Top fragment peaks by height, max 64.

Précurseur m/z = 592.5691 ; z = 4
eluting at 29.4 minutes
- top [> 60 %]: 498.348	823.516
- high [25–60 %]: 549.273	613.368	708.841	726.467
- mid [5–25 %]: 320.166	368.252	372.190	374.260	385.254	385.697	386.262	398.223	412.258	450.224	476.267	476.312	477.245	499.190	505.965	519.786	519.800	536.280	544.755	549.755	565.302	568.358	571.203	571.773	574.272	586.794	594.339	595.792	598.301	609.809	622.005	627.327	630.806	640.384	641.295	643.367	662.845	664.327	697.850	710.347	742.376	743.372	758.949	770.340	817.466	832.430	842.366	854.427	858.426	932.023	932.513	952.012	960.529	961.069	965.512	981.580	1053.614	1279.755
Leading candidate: [Carbamidomethyl]-VYKGPDHPHEAQKPLDLPIR (30%)
Fragment ions:
ion	m/z
b(2)	320.166
y(3)	385.254
y(7)^2	412.258
y(8)^2	476.312
y(4)	498.348
y(5)	613.368
y(11)^2	640.384
b(12)^2	708.841
y(6)	726.467
y(14)-NH3^2	817.466
y(7)	823.516
b(7)	854.427
y(16)^2	932.023
y(17)-NH3^2	952.012
y(17)^2	960.529
y(11)	1279.755

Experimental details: Taxonomy: Arabidopsis thaliana. The sample: material: seedlings; time: 10 days; extract: anti-GFP immunoprecipitation. Digestion of the proteins employed trypsin. Spectra were acquired by CID fragmentation; the instrument was timsTOF Pro.